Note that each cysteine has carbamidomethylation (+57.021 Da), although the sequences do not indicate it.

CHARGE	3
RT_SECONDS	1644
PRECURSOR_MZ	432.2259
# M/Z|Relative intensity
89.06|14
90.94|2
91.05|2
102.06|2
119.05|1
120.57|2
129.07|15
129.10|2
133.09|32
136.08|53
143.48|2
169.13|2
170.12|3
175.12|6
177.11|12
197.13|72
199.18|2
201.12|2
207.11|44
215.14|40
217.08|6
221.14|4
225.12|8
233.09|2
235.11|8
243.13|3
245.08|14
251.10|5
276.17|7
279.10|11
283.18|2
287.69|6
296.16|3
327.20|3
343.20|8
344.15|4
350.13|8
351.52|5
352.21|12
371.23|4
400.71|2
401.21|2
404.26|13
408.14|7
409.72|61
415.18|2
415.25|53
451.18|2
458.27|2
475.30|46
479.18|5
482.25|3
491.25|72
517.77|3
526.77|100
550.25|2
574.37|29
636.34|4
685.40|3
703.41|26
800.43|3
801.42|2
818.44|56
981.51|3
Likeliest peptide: EIAYDEVAKTR (99%)
Modified residues: none; Formula: C56H91N15O20; Intensity explained: 74%; Protein's organism: Caenorhabditis elegans
Ion assignments: 102.06 -> a1; 136.08 -> Imm-Y; 175.12 -> y1; 207.11 -> internal AY-CO; 215.14 -> a2; 217.08 -> internal DE-CO; 225.12 -> b2-H2O; 235.11 -> internal AY; 243.13 -> b2; 245.08 -> internal DE; 251.10 -> internal YD-CO; 276.17 -> y2; 279.10 -> internal YD; 287.69 -> y5(2+); 296.16 -> b3-H2O; 343.20 -> y6-H2O(2+); 344.15 -> internal DEV; 350.13 -> internal AYD; 351.52 -> y9(3+); 352.21 -> y6(2+); 400.71 -> y7-H2O(2+); 401.21 -> y7-NH3(2+); 404.26 -> y3; 408.14 -> internal YDE; 409.72 -> y7(2+); 415.18 -> internal DEVA; 458.27 -> y4-NH3; 475.30 -> y4; 479.18 -> internal AYDE; 482.25 -> y8-H2O(2+); 491.25 -> y8(2+); 517.77 -> y9-H2O(2+); 526.77 -> y9(2+); 574.37 -> y5; 685.40 -> y6-H2O; 703.41 -> y6; 800.43 -> y7-H2O; 801.42 -> y7-NH3; 818.44 -> y7; 981.51 -> y8

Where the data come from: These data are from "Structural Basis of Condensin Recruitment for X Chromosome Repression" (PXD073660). organism=Caenorhabditis elegans. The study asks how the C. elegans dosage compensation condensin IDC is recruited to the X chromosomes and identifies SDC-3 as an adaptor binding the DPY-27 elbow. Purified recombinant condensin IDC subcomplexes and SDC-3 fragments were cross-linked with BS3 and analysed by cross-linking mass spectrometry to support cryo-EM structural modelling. Experimental condition: treatment: BS3 cross-linking; dose: 0.5 mM BS3; extract: in-gel trypsin digest of cross-linked bands. Peptides were generated by digestion with trypsin. The instrument was Orbitrap Ascend.